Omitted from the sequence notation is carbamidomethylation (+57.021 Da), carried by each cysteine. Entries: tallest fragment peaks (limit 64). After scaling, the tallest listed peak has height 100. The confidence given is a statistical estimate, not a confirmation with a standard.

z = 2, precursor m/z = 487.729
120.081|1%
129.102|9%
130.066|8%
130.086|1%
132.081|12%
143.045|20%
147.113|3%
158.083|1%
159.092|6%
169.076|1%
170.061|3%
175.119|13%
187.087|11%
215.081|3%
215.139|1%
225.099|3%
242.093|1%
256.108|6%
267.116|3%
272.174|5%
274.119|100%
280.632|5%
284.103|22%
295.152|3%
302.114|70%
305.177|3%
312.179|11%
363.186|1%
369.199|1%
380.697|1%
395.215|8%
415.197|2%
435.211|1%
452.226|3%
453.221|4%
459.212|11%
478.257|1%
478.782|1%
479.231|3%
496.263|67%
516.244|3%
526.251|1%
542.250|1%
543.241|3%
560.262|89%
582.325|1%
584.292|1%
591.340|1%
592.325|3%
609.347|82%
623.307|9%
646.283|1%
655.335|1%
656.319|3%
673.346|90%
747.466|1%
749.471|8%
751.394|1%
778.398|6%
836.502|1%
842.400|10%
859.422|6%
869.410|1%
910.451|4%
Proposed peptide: DWITM(+15.99)HR (99%)
Molecular formula: C42H63N13O12S; Theoretical neutral mass: 973.4440 Da; Backbone bonds with an ion: 6 of 6; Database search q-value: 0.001; From protein: Ferritin heavy chain (Fer1HCH, A0A7E5WTY7); Protein's organism: Trichoplusia ni; Order not shown by the fragments: none
Explained peaks:
159.09	Imm-W
175.12	y1
215.14	internal IT
274.12	a2
280.63	y4²⁺
284.10	b2-H2O
295.15	y2-NH3
302.11	b2
312.18	y2
395.22	y3-CH4SO
415.20	b3
459.21	y3
496.26	y4-CH4SO
516.24	b4
542.25	y4-H2O
543.24	y4-NH3
560.26	y4
609.35	y5-CH4SO
655.34	y5-H2O
656.32	y5-NH3
673.35	y5
842.40	y6-NH3
859.42	y6

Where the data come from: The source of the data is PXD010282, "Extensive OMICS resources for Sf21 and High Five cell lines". Species listed for the study: Spodoptera frugiperda and Trichoplusia ni. Sample details: strain: High Five; material: cells; extract: tryptic peptides, high pH reversed-phase prefractionated; method: MaxQuant Andromeda peak list, HCD FTMS. Protease for the digest: trypsin. Fragments with a clear isotope pattern were recalculated as singly charged ions.